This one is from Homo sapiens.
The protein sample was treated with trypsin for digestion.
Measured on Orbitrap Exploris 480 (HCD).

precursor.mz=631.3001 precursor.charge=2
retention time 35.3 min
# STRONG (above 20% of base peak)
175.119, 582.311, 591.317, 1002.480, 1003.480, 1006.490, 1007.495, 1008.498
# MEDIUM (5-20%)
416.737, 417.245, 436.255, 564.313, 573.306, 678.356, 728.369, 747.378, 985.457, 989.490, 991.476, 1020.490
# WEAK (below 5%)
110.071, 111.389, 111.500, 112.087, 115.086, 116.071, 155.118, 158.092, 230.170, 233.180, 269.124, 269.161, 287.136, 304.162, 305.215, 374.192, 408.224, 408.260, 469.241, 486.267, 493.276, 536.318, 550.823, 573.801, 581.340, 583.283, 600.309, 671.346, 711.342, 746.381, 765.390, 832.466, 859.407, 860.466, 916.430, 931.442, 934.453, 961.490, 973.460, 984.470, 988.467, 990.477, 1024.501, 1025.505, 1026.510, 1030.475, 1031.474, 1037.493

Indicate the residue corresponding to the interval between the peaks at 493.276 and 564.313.
Taking the difference yields 71.037, in agreement with alanine (A), residue mass 71.037.

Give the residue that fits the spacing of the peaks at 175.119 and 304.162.
Delta = 129.043; match: glutamate (E) (residue mass 129.043).

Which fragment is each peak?
Imm-R-NH3: 112.087
y1-NH3: 158.092
y1: 175.119
y2-NH3: 287.136
y2: 304.162
intact tag: 305.215
a1: 408.260
y3: 417.245
b1: 436.255
y4-H3PO4: 486.267
b2: 493.276
a3: 536.318
b3: 564.313
precursor-H3PO4++: 582.311
y5-H3PO4: 600.309
y6-H3PO4: 671.346
b4: 678.356
y7-H3PO4: 728.369
b5-H3PO4: 747.378
b6-H3PO4: 860.466

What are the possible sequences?
[TMTpro]-MGANS[Phospho]LER
Assignment confidence: confident
Other candidates: none found

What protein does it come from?
Heterogeneous nuclear ribonucleoprotein M (HNRNPM, P52272), residues 571 to 578.

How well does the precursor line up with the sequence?
The calculated m/z equals 631.3002; accordingly, the error equals -0.1 ppm.

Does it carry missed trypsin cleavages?
Zero.

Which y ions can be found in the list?
y1, y2 and y3.